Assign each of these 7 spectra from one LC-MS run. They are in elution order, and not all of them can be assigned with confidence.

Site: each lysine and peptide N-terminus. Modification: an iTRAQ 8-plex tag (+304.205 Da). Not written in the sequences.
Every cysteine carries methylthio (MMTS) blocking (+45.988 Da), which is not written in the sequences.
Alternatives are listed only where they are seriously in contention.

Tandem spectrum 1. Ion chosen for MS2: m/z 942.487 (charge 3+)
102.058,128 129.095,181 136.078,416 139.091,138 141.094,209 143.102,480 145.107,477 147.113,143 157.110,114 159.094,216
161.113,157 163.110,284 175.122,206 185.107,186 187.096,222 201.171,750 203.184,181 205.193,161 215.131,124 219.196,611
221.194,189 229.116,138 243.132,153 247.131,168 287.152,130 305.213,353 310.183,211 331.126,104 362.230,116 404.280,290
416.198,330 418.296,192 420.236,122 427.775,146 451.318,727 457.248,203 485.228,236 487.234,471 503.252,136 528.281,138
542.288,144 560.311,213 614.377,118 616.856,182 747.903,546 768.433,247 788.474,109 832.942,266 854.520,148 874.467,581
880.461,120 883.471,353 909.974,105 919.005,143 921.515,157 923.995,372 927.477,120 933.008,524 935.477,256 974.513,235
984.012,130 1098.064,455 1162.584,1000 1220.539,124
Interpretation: VHTVLISTQHDETVTNDEIAADL
Probability: 0.90
Assignments:
102.058,128[unknown] 129.095,181[unknown] 136.078,416[unknown] 139.091,138[unknown] 141.094,209[unknown] 143.102,480[unknown] 145.107,477[unknown] 147.113,143[unknown] 157.110,114[unknown] 159.094,216[unknown]
161.113,157[unknown] 163.110,284[unknown] 175.122,206[unknown] 185.107,186[unknown] 187.096,222[unknown] 201.171,750[unknown] 203.184,181[unknown] 205.193,161[unknown] 215.131,124[unknown] 219.196,611[unknown]
221.194,189[unknown] 229.116,138[y(2)-H2O] 243.132,153[unknown] 247.131,168[y(2)] 287.152,130[unknown] 305.213,353[whole tag] 310.183,211[unknown] 331.126,104[int. TND] 362.230,116[b(4)-H2O^2] 404.280,290[b(1)]
416.198,330[unknown] 418.296,192[unknown] 420.236,122[unknown] 427.775,146[b(5)^2] 451.318,727[unknown] 457.248,203[unknown] 485.228,236[unknown] 487.234,471[unknown] 503.252,136[unknown] 528.281,138[unknown]
542.288,144[unknown] 560.311,213[unknown] 614.377,118[unknown] 616.856,182[unknown] 747.903,546[unknown] 768.433,247[b(11)^2] 788.474,109[unknown] 832.942,266[b(12)^2] 854.520,148[unknown] 874.467,581[b(13)-H2O^2]
880.461,120[unknown] 883.471,353[b(13)^2] 909.974,105[unknown] 919.005,143[unknown] 921.515,157[unknown] 923.995,372[b(14)-H2O^2] 927.477,120[unknown] 933.008,524[b(14)^2] 935.477,256[unknown] 974.513,235[b(15)-H2O^2]
984.012,130[unknown] 1098.064,455[b(17)^2] 1162.584,1000[b(18)^2] 1220.539,124[unknown]

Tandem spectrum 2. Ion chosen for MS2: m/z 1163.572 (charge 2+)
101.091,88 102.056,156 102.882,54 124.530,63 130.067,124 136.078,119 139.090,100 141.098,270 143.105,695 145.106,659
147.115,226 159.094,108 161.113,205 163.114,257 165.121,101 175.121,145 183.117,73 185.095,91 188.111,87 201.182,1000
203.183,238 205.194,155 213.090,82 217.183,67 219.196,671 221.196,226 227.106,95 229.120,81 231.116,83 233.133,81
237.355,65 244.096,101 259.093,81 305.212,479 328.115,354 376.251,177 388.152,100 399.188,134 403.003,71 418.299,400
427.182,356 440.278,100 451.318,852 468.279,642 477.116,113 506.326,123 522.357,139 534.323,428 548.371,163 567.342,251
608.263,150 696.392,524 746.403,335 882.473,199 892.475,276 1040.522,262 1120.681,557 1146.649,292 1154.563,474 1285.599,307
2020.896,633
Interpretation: YVEWSANMMEEEAK with an M+1 precursor
Probability: 0.99
Assignments:
101.091,88[unknown] 102.056,156[imm E] 102.882,54[unknown] 124.530,63[unknown] 130.067,124[unknown] 136.078,119[imm Y] 139.090,100[unknown] 141.098,270[unknown] 143.105,695[unknown] 145.106,659[unknown]
147.115,226[unknown] 159.094,108[imm W] 161.113,205[unknown] 163.114,257[unknown] 165.121,101[unknown] 175.121,145[unknown] 183.117,73[unknown] 185.095,91[unknown] 188.111,87[unknown] 201.182,1000[unknown]
203.183,238[unknown] 205.194,155[unknown] 213.090,82[unknown] 217.183,67[unknown] 219.196,671[unknown] 221.196,226[unknown] 227.106,95[unknown] 229.120,81[unknown] 231.116,83[unknown] 233.133,81[unknown]
237.355,65[unknown] 244.096,101[unknown] 259.093,81[unknown] 305.212,479[whole tag] 328.115,354[unknown] 376.251,177[unknown] 388.152,100[unknown] 399.188,134[unknown] 403.003,71[unknown] 418.299,400[unknown]
427.182,356[unknown] 440.278,100[a(1)] 451.318,852[y(1)] 468.279,642[b(1)] 477.116,113[unknown] 506.326,123[unknown] 522.357,139[y(2)] 534.323,428[unknown] 548.371,163[unknown] 567.342,251[b(2)]
608.263,150[unknown] 696.392,524[b(3)] 746.403,335[unknown] 882.473,199[b(4)] 892.475,276[unknown] 1040.522,262[b(6)] 1120.681,557[unknown] 1146.649,292[unknown] 1154.563,474[b(7)] 1285.599,307[b(8)]
2020.896,633[unknown]

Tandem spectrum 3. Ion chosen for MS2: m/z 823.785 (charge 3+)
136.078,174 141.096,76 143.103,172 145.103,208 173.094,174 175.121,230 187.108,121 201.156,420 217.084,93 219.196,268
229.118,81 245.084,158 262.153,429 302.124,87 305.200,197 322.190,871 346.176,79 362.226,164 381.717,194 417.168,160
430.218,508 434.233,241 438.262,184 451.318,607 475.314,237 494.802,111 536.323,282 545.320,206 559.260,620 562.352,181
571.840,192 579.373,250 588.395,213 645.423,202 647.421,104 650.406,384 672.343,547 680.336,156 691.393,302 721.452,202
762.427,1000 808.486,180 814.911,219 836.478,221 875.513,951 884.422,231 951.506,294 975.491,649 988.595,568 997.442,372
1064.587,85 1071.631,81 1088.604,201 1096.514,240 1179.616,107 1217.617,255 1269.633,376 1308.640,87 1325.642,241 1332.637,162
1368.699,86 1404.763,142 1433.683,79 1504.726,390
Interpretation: ESGLALITAEDLDDAAQK with an M+1 precursor
Probability: 0.99
Assignments:
136.078,174[unknown] 141.096,76[unknown] 143.103,172[unknown] 145.103,208[unknown] 173.094,174[unknown] 175.121,230[unknown] 187.108,121[unknown] 201.156,420[unknown] 217.084,93[unknown] 219.196,268[unknown]
229.118,81[unknown] 245.084,158[unknown] 262.153,429[unknown] 302.124,87[unknown] 305.200,197[unknown] 322.190,871[unknown] 346.176,79[unknown] 362.226,164[unknown] 381.717,194[unknown] 417.168,160[unknown]
430.218,508[unknown] 434.233,241[unknown] 438.262,184[unknown] 451.318,607[y(1)] 475.314,237[unknown] 494.802,111[unknown] 536.323,282[unknown] 545.320,206[unknown] 559.260,620[unknown] 562.352,181[y(2)-NH3]
571.840,192[unknown] 579.373,250[y(2)] 588.395,213[unknown] 645.423,202[unknown] 647.421,104[unknown] 650.406,384[y(3)] 672.343,547[unknown] 680.336,156[unknown] 691.393,302[b(4)] 721.452,202[y(4)]
762.427,1000[b(5)] 808.486,180[unknown] 814.911,219[unknown] 836.478,221[y(5)] 875.513,951[b(6)] 884.422,231[unknown] 951.506,294[y(6)] 975.491,649[unknown] 988.595,568[b(7)] 997.442,372[unknown]
1064.587,85[y(7)] 1071.631,81[b(8)-H2O] 1088.604,201[unknown] 1096.514,240[unknown] 1179.616,107[y(8)] 1217.617,255[unknown] 1269.633,376[unknown] 1308.640,87[unknown] 1325.642,241[unknown] 1332.637,162[unknown]
1368.699,86[unknown] 1404.763,142[b(11)] 1433.683,79[unknown] 1504.726,390[unknown]

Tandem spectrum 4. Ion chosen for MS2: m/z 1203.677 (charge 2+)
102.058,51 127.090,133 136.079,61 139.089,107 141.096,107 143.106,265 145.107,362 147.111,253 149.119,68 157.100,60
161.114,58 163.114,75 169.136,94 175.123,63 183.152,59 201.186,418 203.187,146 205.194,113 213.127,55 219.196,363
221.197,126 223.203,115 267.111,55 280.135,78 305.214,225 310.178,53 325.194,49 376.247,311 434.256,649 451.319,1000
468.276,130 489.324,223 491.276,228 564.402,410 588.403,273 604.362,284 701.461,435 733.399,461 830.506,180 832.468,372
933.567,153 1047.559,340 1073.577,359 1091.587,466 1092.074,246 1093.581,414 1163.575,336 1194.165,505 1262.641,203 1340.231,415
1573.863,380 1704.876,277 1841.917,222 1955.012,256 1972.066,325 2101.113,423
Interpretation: EGLEVTDDVSIIEHLK with an M+1 precursor
Probability: 0.99
Assignments:
102.058,51[unknown] 127.090,133[unknown] 136.079,61[unknown] 139.089,107[unknown] 141.096,107[unknown] 143.106,265[unknown] 145.107,362[unknown] 147.111,253[unknown] 149.119,68[unknown] 157.100,60[unknown]
161.114,58[unknown] 163.114,75[unknown] 169.136,94[unknown] 175.123,63[unknown] 183.152,59[unknown] 201.186,418[unknown] 203.187,146[unknown] 205.194,113[unknown] 213.127,55[unknown] 219.196,363[unknown]
221.197,126[unknown] 223.203,115[unknown] 267.111,55[int. EH] 280.135,78[unknown] 305.214,225[whole tag] 310.178,53[unknown] 325.194,49[unknown] 376.247,311[unknown] 434.256,649[b(1)] 451.319,1000[y(1)]
468.276,130[unknown] 489.324,223[unknown] 491.276,228[b(2)] 564.402,410[y(2)] 588.403,273[unknown] 604.362,284[b(3)] 701.461,435[y(3)] 733.399,461[b(4)] 830.506,180[y(4)] 832.468,372[b(5)]
933.567,153[unknown] 1047.559,340[unknown] 1073.577,359[unknown] 1091.587,466[unknown] 1092.074,246[unknown] 1093.581,414[unknown] 1163.575,336[b(8)] 1194.165,505[precursor-H2O^2] 1262.641,203[b(9)] 1340.231,415[unknown]
1573.863,380[y(11)] 1704.876,277[b(13)] 1841.917,222[b(14)] 1955.012,256[b(15)] 1972.066,325[y(15)] 2101.113,423[unknown]

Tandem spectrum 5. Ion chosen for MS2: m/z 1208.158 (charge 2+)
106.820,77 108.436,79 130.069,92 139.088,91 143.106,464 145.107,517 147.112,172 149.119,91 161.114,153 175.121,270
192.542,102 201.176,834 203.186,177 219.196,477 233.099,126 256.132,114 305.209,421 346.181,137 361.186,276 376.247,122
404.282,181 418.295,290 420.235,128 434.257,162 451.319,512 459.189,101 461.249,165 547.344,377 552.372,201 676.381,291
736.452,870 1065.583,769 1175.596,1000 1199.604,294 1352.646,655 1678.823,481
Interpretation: LEEGEDFIDVLNPSTK with an M+1 precursor
Probability: 0.75
Assignments:
106.820,77[unknown] 108.436,79[unknown] 130.069,92[unknown] 139.088,91[unknown] 143.106,464[unknown] 145.107,517[unknown] 147.112,172[unknown] 149.119,91[unknown] 161.114,153[unknown] 175.121,270[unknown]
192.542,102[unknown] 201.176,834[unknown] 203.186,177[unknown] 219.196,477[unknown] 233.099,126[unknown] 256.132,114[unknown] 305.209,421[unknown] 346.181,137[unknown] 361.186,276[unknown] 376.247,122[unknown]
404.282,181[unknown] 418.295,290[b(1)] 420.235,128[unknown] 434.257,162[unknown] 451.319,512[y(1)] 459.189,101[unknown] 461.249,165[unknown] 547.344,377[b(2)] 552.372,201[y(2)] 676.381,291[b(3)]
736.452,870[y(4)] 1065.583,769[unknown] 1175.596,1000[unknown] 1199.604,294[unknown] 1352.646,655[b(9)] 1678.823,481[b(12)]

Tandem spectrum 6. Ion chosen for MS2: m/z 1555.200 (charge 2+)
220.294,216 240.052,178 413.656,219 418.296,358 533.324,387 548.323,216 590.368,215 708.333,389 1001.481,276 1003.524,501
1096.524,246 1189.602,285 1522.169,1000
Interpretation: LDQVQDWLYM[Oxidation]DGEDANADEFQER with an M+2 precursor
Probability: 0.55
Assignments:
220.294,216[unknown] 240.052,178[unknown] 413.656,219[unknown] 418.296,358[b(1)] 533.324,387[b(2)] 548.323,216[unknown] 590.368,215[unknown] 708.333,389[y(5)] 1001.481,276[unknown] 1003.524,501[b(6)]
1096.524,246[unknown] 1189.602,285[b(7)] 1522.169,1000[unknown]

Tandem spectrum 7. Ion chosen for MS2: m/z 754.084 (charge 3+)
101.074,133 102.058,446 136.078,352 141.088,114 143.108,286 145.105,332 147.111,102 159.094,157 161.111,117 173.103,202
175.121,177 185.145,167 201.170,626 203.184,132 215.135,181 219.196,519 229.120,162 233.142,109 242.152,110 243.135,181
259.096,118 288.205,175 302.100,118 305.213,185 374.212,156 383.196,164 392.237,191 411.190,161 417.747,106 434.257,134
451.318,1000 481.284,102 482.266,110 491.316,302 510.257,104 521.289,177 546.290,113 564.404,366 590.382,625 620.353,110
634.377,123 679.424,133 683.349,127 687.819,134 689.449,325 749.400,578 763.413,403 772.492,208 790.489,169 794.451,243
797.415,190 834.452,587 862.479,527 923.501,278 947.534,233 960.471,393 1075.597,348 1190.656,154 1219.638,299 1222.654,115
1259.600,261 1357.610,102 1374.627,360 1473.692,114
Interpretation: DTVEIVEELESM[Oxidation]IK with an M+1 precursor
Probability: 0.99
Assignments:
101.074,133[unknown] 102.058,446[unknown] 136.078,352[unknown] 141.088,114[unknown] 143.108,286[unknown] 145.105,332[unknown] 147.111,102[unknown] 159.094,157[unknown] 161.111,117[unknown] 173.103,202[unknown]
175.121,177[unknown] 185.145,167[unknown] 201.170,626[unknown] 203.184,132[unknown] 215.135,181[unknown] 219.196,519[unknown] 229.120,162[unknown] 233.142,109[unknown] 242.152,110[unknown] 243.135,181[unknown]
259.096,118[unknown] 288.205,175[unknown] 302.100,118[unknown] 305.213,185[whole tag] 374.212,156[unknown] 383.196,164[unknown] 392.237,191[unknown] 411.190,161[unknown] 417.747,106[unknown] 434.257,134[unknown]
451.318,1000[y(1)] 481.284,102[unknown] 482.266,110[unknown] 491.316,302[unknown] 510.257,104[unknown] 521.289,177[b(2)] 546.290,113[unknown] 564.404,366[y(2)] 590.382,625[unknown] 620.353,110[b(3)]
634.377,123[unknown] 679.424,133[unknown] 683.349,127[unknown] 687.819,134[unknown] 689.449,325[unknown] 749.400,578[b(4)] 763.413,403[unknown] 772.492,208[unknown] 790.489,169[unknown] 794.451,243[unknown]
797.415,190[unknown] 834.452,587[unknown] 862.479,527[b(5)] 923.501,278[unknown] 947.534,233[unknown] 960.471,393[unknown] 1075.597,348[unknown] 1190.656,154[unknown] 1219.638,299[b(8)] 1222.654,115[unknown]
1259.600,261[unknown] 1357.610,102[unknown] 1374.627,360[unknown] 1473.692,114[unknown]

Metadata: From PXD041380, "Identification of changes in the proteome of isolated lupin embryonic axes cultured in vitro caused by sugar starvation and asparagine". The study's record names Lupinus albus and Lupinus mutabilis. Axes ground in liquid nitrogen, Tris buffer extraction, TCA/acetone precipitation, FASP digestion, iTRAQ 8plex labelling, pooled, high-pH reversed-phase fractionation (25 fractions), LC-MS/MS on Q Exactive. Proteins were digested with trypsin. Instrument = Q Exactive.